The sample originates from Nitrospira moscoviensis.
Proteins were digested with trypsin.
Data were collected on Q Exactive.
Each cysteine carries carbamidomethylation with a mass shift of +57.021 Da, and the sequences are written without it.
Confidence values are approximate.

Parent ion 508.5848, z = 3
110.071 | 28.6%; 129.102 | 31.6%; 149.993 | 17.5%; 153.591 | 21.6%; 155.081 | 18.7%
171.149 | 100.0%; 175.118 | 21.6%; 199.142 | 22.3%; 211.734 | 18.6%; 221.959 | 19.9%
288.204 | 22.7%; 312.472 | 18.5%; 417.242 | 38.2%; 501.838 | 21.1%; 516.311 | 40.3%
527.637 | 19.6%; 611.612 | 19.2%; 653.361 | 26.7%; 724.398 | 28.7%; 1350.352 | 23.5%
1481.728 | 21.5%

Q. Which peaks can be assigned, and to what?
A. y1 +R (175.118), y2 +L (288.204), y3 +E (417.242), y4 +V (516.311), y5 +H (653.361), y6 +A (724.398), b2 +VV (199.142), a2 (171.149), Imm-H (110.071)

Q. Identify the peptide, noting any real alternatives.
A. VVEADNGDAHVELR - 99%

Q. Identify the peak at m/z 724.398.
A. The identity of the m/z 724.398 peak is y6: the last 6 residues (AHVELR), charge 1+.

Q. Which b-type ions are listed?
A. b2.

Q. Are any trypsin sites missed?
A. No missed sites.

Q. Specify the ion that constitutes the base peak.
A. The peak at m/z 171.149 is a2: the first 2 residues (VV), charge 1+, minus CO.